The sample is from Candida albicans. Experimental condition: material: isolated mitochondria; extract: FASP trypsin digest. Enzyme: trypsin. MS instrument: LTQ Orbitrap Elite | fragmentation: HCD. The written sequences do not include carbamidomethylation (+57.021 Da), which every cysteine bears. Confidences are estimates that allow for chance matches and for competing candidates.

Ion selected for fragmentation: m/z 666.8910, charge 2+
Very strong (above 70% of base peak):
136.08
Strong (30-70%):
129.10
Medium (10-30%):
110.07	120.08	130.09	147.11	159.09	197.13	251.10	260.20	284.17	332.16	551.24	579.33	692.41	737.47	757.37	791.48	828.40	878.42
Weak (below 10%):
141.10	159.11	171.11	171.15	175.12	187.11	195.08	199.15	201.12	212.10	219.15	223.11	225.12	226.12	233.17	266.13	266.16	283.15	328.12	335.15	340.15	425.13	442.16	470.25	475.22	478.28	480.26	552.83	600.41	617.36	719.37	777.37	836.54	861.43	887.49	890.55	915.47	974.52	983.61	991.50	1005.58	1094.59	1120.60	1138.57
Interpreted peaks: 147.11 -> y1 | 260.20 -> y2 | 600.41 -> y5 | 737.47 -> y6 | 836.54 -> y7 | 983.61 -> y8 | 617.36 -> y10^2+ | 187.11 -> b2 | 861.43 -> b7 | 974.52 -> b8 | 129.10 -> y1-18 | 130.09 -> y1-17 | 332.16 -> b3-18 | 159.11 -> a2 | 223.11 -> internal SY-28 | 251.10 -> internal SY | 266.13 -> internal HQ | 478.28 -> internal VHQI | 110.07 -> imm. H | 120.08 -> imm. F | 136.08 -> imm. Y
Plausible peptides:
- VSYFVHQIVLK (99%)
Calculated monoisotopic mass: 1331.7602 Da
Precursor mass error: +5.5 ppm
Bond coverage: 10 of 10
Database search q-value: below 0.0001
Protein match: Nuclear pore protein (CAALFM_C201220WA, A0A1D8PGB0)
Location: 382-392
Organism: Candida albicans
Order taken from the database: none
Probable second peptide in the scan: NPDDVVIVAAYR (2+), giving 175.12 -> y1 | 212.10 -> b2 | 442.16 -> b4 | 480.26 -> y4 | 579.33 -> y5 | 692.41 -> y6 | 791.48 -> y7 | 890.55 -> y8 | 1005.58 -> y9 | 1120.60 -> y10